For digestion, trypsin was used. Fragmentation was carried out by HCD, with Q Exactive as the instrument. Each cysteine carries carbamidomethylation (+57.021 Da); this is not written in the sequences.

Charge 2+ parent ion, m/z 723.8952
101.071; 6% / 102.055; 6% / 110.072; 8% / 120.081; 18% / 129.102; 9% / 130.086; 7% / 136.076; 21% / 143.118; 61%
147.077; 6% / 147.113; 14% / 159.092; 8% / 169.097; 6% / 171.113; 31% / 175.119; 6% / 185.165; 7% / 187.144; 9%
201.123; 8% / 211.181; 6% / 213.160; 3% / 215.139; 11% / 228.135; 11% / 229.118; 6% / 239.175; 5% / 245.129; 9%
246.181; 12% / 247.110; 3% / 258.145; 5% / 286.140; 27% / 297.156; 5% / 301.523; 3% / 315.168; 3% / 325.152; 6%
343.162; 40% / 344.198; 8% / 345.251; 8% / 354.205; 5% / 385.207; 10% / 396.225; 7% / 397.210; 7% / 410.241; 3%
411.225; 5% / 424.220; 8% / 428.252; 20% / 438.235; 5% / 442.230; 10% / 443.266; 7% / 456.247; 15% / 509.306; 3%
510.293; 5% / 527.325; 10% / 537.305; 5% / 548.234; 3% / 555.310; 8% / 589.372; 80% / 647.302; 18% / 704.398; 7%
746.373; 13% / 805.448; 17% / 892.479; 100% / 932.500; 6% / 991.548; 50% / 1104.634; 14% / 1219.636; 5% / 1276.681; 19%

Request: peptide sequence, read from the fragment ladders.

The precursor has m/z 723.8952 and charge 2+, which gives a neutral mass of 1445.776 Da.

y ladder, read from the C-terminal end, beginning with water plus a proton (19.018):
y1 147.113: +128.095 = K
y2 246.181: +99.068 = V
y3 345.251: +99.070 = V
y5 589.372: +244.121 = a mass that would fit F + P, or L/I + M
y6 704.398: +115.026 = D
y7 805.448: +101.050 = T
y8 892.479: +87.031 = S
y9 991.548: +99.069 = V
y10 1104.634: +113.086 = L/I
y12 1276.681: +172.047 = a mass that would fit D + G
Last y ion to whole peptide (MH+): 170.10 = a mass that would fit A + V, or G + L/I

b ladder, starting at 1.007 for a proton, read from the N-terminus:
b2 171.113: +170.106 = a mass that would fit A + V, or G + L/I
b3 228.135: +57.022 = G
b4 343.162: +115.027 = D
b5 456.247: +113.085 = L/I
b6 555.310: +99.063 = V

Together the steps give {170.106}GDLVSTD{244.121}VVK, with each open stretch written as its mass. L is written for L/I.

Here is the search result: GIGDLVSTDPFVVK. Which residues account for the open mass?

Gap 170.106 -> GI (170.106)
Gap 244.121 -> PF (244.121)
Calculated mass 1445.777 Da; observed 1445.776 Da.

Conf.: almost certain, 99%
Annotation: 120.081 [F immonium], 129.102 [y1-H2O], 130.086 [y1-NH3], 143.118 [a2], 147.113 [y1], 171.113 [b2], 185.165 [internal LV-CO], 201.123 [internal DL-CO], 213.160 [internal LV], 228.135 [b3], 229.118 [internal DL], 245.129 [internal PF], 246.181 [y2], 286.140 [internal IGD], 315.168 [a4], 325.152 [b4-H2O], 343.162 [b4], 344.198 [internal PFV], 345.251 [y3], 385.207 [internal GDLV], 428.252 [a5], 438.235 [b5-H2O], 443.266 [internal PFVV], 456.247 [b5], 537.305 [b6-H2O], 555.310 [b6], 589.372 [y5], 704.398 [y6], 805.448 [y7], 892.479 [y8], 991.548 [y9], 1104.634 [y10], 1276.681 [y12]